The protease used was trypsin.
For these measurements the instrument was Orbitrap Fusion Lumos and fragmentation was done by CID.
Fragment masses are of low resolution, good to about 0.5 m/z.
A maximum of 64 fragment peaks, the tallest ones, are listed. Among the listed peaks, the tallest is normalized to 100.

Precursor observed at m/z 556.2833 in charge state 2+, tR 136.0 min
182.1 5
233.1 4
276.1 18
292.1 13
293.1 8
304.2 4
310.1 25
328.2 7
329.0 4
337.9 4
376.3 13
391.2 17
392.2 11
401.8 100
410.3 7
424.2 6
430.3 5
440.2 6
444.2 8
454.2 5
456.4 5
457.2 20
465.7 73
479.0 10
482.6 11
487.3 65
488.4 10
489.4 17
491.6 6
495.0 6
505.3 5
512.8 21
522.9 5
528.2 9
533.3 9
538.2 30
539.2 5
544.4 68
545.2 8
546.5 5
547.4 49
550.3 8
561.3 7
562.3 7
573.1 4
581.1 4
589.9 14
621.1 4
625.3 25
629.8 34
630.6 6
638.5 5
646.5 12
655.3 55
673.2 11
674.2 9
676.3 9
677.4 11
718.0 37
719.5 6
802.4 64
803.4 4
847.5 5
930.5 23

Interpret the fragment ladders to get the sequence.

A precursor at m/z 556.2833 with charge 2+ means a neutral mass of 1110.552 Da.

Reading the y ions from the C-terminus, with water plus a proton (19.018) as the start:
y1 182.1: +163.1 = Y
y2 310.1: +128.0 = Q
y3 457.2: +147.1 = F
y4 528.2: +71.0 = A
y5 625.3: +97.1 = P
From the last y ion to the intact peptide (MH+): 486.3 = a mass that would fit A + W, or C(+57.02) + P, or E + Q, or R + T, after taking off the terminal +229.16

Here is the b series, read from the N-terminus and starting from a proton (1.007):
b2 487.3: +486.3 = a mass that would fit A + W, or C(+57.02) + P, or E + Q, or R + T, after taking off the terminal +229.16
b4 655.3: +168.0 = a mass that would fit A + P
b5 802.4: +147.1 = F
b6 930.5: +128.1 = Q
MH+ minus water minus the last b ion: 163.0 = Y

That gives [486.3 Da]PAFQY; these steps do not settle the rest.

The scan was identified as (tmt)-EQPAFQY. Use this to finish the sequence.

(tmt)-EQ accounts for the 486.3 gap (calc. 486.264).
Total: 1110.555 Da calculated, 1110.552 Da from the precursor.

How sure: secure
Explained peaks:
182.1 y1
292.1 y2-H2O
310.1 y2
440.2 y3-NH3
457.2 y3
487.3 b2
488.4 b2+i
528.2 y4
547.4 prec-H2O^2
625.3 y5
655.3 b4
802.4 b5
803.4 b5+i
930.5 b6